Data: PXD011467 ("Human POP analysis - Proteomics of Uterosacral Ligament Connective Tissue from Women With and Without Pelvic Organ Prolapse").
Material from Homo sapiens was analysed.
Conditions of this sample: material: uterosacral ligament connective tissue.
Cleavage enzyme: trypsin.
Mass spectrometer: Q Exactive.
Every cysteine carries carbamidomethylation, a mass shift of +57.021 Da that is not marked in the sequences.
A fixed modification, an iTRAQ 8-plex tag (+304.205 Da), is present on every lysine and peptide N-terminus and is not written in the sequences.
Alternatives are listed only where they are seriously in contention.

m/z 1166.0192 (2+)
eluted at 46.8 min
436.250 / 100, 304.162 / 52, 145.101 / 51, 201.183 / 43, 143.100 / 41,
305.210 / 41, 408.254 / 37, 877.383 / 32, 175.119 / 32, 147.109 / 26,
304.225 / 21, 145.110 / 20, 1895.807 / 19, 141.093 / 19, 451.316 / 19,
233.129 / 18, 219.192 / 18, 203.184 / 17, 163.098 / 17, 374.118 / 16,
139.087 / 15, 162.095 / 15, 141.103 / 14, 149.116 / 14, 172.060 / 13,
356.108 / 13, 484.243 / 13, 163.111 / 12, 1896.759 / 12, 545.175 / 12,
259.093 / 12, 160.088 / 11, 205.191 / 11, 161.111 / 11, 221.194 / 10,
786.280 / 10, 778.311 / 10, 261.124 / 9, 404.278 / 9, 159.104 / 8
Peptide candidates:
- MPYECGPSLDVCAQDER - 90%
Modifications: only the fixed ones; Precursor error: -2.0 ppm; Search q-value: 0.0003; Source protein: Complement component C7 (C7, P10643); Location: 717-733; Taxon: Homo sapiens; Measured neutral mass: 2330.024 Da
Assigned peaks: 436.250 [b1], 304.162 [y2], 305.210 [whole tag], 408.254 [a1], 877.383 [y7], 175.119 [y1], 1895.807 [y16], 778.311 [y6]